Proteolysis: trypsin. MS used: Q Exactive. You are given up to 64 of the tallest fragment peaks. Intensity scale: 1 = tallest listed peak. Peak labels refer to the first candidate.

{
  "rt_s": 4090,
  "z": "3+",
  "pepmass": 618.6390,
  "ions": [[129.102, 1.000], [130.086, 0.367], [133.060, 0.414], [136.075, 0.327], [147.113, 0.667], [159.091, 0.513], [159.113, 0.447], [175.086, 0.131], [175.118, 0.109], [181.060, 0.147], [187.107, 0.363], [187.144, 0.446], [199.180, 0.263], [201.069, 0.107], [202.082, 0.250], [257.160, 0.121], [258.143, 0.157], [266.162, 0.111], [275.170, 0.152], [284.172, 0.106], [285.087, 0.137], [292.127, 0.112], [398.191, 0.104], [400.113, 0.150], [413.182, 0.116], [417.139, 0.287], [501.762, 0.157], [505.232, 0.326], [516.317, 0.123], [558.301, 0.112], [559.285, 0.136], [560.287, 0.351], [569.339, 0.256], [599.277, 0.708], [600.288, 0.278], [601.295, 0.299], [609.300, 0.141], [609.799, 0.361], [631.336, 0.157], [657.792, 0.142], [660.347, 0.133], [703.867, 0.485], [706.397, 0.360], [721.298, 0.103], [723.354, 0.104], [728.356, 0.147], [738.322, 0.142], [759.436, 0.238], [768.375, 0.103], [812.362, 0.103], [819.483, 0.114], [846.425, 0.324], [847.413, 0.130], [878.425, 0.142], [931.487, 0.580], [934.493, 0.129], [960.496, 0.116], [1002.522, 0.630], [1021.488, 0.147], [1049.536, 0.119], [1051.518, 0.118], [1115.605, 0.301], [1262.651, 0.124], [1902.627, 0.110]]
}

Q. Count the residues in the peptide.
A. A total of 17 residues.

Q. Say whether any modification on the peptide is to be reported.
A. Reportable modification: yes; oxidation on M4.

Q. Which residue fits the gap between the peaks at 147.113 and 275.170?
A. Subtraction gives 128.057, which matches the residue mass of glutamine (Q) (128.059).

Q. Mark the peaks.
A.
- y1-H2O, 129.102
- y1-NH3, 130.086
- y1, 147.113
- a2, 159.113
- b2, 187.107
- y2-H2O, 257.160
- y2-NH3, 258.143
- y2, 275.170
- int(SGF), 292.127
- y9^2, 501.762
- y4, 516.317
- y10^2, 558.301
- y5, 631.336
- y12^2, 660.347
- y13^2, 703.867
- b7-H2O, 721.298
- y6, 759.436
- y14-H2O^2, 768.375
- y8, 931.487
- y9, 1002.522
- y10, 1115.605
- y11, 1262.651

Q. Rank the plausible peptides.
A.
1. VSNM[+15.9949]SGFLAGDKDQLQK, very high, 99%

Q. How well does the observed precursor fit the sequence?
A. The theoretical value, m/z 618.6402, yields a relative error of -2.0 ppm.

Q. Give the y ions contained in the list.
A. y1, y2, y4, y5, y6, y8, y9, y10, y11, y12 and y13.